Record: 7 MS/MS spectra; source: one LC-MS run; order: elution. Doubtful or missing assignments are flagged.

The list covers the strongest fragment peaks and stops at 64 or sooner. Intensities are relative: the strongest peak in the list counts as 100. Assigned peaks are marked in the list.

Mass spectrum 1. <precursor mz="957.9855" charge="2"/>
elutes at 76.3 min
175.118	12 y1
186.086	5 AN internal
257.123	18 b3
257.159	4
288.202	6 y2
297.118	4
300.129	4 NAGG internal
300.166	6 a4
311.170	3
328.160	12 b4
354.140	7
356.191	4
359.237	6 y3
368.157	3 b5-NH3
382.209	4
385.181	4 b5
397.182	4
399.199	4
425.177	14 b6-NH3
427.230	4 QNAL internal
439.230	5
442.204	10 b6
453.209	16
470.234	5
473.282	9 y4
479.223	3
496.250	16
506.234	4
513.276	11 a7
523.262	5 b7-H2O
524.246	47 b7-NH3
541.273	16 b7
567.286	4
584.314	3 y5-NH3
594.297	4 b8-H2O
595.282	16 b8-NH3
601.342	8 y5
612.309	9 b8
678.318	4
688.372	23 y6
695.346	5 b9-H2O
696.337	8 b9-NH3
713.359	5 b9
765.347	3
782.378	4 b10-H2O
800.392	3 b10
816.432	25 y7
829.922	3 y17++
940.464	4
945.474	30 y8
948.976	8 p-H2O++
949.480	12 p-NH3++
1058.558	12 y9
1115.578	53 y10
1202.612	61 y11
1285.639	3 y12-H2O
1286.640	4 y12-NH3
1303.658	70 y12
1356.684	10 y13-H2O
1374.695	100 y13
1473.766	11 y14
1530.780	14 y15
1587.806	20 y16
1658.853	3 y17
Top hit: AANAGGVATSGLEQSQNALR (confidence 99%)
Formula: C77H131N27O30
Neutral mass: 1913.956 Da

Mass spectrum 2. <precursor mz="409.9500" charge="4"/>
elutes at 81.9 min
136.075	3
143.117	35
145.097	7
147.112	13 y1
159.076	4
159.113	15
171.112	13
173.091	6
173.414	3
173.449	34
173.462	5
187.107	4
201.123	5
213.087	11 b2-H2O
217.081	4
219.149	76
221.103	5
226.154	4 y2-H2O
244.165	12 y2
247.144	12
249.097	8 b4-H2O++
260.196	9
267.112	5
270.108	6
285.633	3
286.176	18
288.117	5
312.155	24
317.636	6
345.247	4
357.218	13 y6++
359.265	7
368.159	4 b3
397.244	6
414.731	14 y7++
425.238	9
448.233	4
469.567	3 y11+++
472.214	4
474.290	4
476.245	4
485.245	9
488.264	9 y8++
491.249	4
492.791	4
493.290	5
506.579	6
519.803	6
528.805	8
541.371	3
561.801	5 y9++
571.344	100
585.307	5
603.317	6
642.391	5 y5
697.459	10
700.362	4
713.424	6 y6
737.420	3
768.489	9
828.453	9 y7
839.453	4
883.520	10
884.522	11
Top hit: TEHM[+15.9949]FFDAERIPK (confidence 99%)
Formula: C73H109N19O22S
Neutral mass: 1635.771 Da

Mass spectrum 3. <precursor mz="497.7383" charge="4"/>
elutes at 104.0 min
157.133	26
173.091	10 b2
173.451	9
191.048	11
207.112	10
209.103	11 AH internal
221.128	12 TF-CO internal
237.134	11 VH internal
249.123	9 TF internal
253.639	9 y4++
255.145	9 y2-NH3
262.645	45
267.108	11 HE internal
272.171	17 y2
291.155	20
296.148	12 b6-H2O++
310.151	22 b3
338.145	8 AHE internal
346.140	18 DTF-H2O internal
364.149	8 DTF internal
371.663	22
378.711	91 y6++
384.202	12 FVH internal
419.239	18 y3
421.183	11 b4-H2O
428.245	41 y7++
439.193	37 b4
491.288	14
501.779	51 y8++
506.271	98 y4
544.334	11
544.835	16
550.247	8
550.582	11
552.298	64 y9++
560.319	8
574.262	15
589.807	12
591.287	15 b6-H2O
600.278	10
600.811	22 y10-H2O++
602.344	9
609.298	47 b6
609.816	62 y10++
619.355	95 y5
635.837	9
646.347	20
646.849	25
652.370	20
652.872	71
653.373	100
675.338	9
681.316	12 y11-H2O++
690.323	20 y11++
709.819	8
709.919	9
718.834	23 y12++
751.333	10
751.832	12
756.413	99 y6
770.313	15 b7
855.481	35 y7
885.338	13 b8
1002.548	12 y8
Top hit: TAHELGC[+58.0055]DTFVHISFPR (confidence 90%)
Neutral mass: 1986.924 Da

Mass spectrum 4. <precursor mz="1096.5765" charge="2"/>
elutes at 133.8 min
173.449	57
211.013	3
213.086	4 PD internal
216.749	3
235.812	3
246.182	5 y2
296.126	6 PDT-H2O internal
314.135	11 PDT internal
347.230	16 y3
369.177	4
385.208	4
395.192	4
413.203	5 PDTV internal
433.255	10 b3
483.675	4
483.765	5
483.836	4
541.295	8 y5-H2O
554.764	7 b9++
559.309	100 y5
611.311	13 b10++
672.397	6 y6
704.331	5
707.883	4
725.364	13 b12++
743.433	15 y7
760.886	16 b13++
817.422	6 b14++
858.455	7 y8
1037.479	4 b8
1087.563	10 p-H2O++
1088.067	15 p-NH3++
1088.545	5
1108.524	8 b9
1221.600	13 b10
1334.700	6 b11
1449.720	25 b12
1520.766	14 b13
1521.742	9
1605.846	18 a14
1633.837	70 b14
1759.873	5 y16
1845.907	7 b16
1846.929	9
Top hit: LYRPFC[+58.0055]AQALIDAIPDTVK (confidence 90%)
Species: Enterocloster citroniae
Neutral mass: 2191.138 Da

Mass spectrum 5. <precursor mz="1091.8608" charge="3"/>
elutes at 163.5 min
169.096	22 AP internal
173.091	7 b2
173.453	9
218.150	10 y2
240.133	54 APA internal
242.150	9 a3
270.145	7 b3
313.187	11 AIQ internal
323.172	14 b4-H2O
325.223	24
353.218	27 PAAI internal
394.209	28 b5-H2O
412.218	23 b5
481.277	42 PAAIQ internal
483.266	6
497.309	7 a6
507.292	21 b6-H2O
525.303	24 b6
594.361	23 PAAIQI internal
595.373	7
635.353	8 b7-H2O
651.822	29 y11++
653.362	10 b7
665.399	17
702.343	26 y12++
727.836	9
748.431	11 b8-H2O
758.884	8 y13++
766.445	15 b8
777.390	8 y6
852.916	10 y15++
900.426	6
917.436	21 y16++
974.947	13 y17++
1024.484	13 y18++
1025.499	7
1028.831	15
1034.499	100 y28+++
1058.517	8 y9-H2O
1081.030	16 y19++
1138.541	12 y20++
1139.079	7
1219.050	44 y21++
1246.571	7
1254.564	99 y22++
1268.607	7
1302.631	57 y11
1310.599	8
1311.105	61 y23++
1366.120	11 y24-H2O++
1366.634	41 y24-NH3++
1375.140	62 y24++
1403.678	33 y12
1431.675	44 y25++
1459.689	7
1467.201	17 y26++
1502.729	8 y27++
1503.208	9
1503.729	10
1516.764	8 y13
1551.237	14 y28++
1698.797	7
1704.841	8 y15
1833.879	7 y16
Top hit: TAPAAIQIAC[+58.0055]DLVDEGMITPEEAVC[+58.0055]RIEAK (confidence 90%)
Neutral mass: 3272.561 Da

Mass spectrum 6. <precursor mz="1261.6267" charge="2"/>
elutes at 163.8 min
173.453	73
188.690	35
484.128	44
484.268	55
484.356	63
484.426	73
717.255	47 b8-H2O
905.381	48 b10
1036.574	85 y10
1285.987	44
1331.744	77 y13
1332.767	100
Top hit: C[+58.0055]GGSDGLSGITANPVVGAFSDLLVSK (confidence 60%)
Neutral mass: 2521.239 Da

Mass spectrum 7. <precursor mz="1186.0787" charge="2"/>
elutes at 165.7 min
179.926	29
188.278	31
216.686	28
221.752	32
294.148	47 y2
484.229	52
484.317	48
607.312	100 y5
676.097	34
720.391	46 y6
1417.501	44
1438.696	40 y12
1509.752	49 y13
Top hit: ASFAEDQLADNFQTLIEAIM[+15.9949]K (confidence 90%)
Formula: C104H163N25O36S
Species: [Clostridium] asparagiforme
Neutral mass: 2370.143 Da

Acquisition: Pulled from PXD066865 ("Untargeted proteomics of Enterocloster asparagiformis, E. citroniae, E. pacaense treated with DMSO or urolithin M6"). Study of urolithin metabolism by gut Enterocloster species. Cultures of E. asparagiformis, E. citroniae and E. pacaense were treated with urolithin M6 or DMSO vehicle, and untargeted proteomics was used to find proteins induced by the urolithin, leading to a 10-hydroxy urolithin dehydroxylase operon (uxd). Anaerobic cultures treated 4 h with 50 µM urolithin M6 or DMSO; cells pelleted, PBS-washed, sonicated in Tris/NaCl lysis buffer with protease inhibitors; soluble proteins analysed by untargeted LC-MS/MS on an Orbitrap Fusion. The sample: material: cell lysate; treatment: vehicle (DMSO); time: 4 h. Digested with trypsin. Instrument = Orbitrap Fusion.